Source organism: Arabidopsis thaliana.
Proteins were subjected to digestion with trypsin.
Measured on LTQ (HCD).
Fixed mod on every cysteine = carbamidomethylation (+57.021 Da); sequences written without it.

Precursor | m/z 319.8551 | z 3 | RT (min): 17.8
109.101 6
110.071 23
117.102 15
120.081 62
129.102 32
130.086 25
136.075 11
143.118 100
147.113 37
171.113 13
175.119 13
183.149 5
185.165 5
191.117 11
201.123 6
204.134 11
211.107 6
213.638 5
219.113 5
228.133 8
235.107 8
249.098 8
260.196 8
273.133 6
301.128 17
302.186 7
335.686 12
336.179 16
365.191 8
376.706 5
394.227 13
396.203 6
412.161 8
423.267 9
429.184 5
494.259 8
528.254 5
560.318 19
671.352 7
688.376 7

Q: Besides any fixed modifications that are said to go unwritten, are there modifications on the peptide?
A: No modification to report.

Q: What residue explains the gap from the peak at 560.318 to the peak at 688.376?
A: Delta = 128.058; match: glutamine (Q) (residue mass 128.059).

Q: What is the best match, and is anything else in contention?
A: GLVQHYIK, probability 99%

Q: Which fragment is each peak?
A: 147.113: y1, 260.196: y2, 560.318: y4, 688.376: y5, 394.227: y6++, 171.113: b2, 129.102: y1-H2O, 130.086: y1-NH3, 671.352: y5-NH3, 336.179: y5-NH3++, 143.118: a2, 228.133: VQ internal, 273.133: HY-CO internal, 301.128: HY internal, 365.191: VQH internal, 429.184: QHY internal, 528.254: VQHY internal, 110.071: imm. H, 136.075: imm. Y

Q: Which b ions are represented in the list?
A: b2.

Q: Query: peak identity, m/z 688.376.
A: mz=688.376; ion=y5; description=the last 5 residues (QHYIK), charge 1+

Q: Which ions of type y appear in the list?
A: y1, y2, y4, y5 and y6.